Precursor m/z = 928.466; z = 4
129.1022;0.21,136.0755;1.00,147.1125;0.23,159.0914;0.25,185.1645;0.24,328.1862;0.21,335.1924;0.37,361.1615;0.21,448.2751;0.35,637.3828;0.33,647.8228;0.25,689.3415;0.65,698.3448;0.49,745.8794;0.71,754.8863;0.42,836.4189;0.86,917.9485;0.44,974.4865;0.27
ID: VSDAHLDRVETATIYYLVLDVIESDC(+57.02)WVLSTK
How sure: probable
Formula: C166H260N40O54S; Matched intensity: 90%; Bonds covered: 9 of 31; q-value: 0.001; Order not shown by the fragments: V1-A12, V18-V28, S30-T31
Peak annotations: 129.10 = y_1-H2O; 136.08 = immonium Y; 147.11 = y_1; 159.09 = immonium W; 328.19 = VLD internal; 335.19 = y_3; 448.28 = y_4; 647.82 = b_12++; 689.34 = b_13-H2O++; 698.34 = b_13++; 745.88 = b_14-H2O++; 754.89 = b_14++; 836.42 = b_15++; 917.95 = b_16++; 974.49 = b_17++

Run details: Sample origin: Rattus norvegicus. Sample details: method: nanoLC-MS/MS, data-dependent acquisition, label-free. The proteins had been digested by trypsin.